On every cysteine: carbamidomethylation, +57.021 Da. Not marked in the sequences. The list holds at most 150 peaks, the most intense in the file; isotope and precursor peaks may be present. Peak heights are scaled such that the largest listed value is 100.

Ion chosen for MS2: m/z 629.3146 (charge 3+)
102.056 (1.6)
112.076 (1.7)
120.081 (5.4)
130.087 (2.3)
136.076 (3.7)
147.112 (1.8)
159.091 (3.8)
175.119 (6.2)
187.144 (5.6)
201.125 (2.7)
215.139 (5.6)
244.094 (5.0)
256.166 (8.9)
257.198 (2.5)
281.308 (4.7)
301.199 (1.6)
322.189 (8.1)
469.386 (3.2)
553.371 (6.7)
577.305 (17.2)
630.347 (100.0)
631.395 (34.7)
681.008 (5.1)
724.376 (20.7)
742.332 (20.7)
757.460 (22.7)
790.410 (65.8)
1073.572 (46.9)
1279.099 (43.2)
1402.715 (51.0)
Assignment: TLYM[Oxidation]SAGQINCPIVFR [fairly high]
Molecular formula: C83H132N22O24S2; Monoisotopic mass: 1884.9226 Da; Intensity explained: 14%; Backbone bonds with an ion: 4 of 15; From protein: Pyruvate dehydrogenase E1 component subunit beta (CHLRE_16g677026v5, A8JBC6); Protein positions: 127-142; Neutral mass: 1884.922 Da; Order taken from the database: T1-L2, Y3-C11, P12-V14
Peak labels:
  631.395 y5
  322.189 y2
  175.119 y1
  215.139 b2
  187.144 a2
  120.081 imm. F
  136.076 imm. Y

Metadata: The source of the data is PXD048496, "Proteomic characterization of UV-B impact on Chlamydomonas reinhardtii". Source species: Chlamydomonas reinhardtii. Sample conditions: material: cells, membrane-enriched pellet; treatment: control (UV-B blocked); time: 16 h; medium: High Salt Medium. The sample was digested using trypsin. Measurements were performed with Q Exactive HF as the instrument.